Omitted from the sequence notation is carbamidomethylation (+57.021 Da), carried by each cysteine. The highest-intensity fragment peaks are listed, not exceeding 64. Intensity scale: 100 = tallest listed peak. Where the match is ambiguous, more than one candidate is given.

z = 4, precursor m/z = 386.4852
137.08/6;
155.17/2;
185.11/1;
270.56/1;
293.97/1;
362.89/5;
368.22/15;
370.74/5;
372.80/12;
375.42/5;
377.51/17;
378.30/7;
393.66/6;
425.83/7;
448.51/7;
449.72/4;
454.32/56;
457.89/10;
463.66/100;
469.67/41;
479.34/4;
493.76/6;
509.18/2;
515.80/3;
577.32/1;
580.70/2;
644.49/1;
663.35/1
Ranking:
1. R[Label:13C(6)15N(4)]GR[Label:13C(6)15N(4)]PVTGPGNR[Label:13C(6)15N(4)]PLK[Label:13C(6)15N(2)] 98%
Modified residues: a heavy SILAC label on R1, a heavy SILAC label on R3, a heavy SILAC label on R11 and a heavy SILAC label on K14 | Precursor error: -1.3 ppm | Backbone bonds with an ion: 3 of 13 | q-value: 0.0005 | Precursor neutral mass: 1541.912 Da
Fragment matches:
* 155.17 = y1
* 479.34 = y9 2+
* 372.80 = b7 2+
* 463.66 = b13 3+
* 137.08 = y1-H2O

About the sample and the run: The sample was obtained from Staphylococcus aureus subsp. aureus str. Newman. Sample conditions: strain: Newman; material: cells; medium: chemically defined medium without methionine; treatment: methionine addition after methionine deprivation; dose: 10 mM methionine. Peptides were produced with trypsin as the protease. Expect fragment mass errors of up to 0.5 m/z.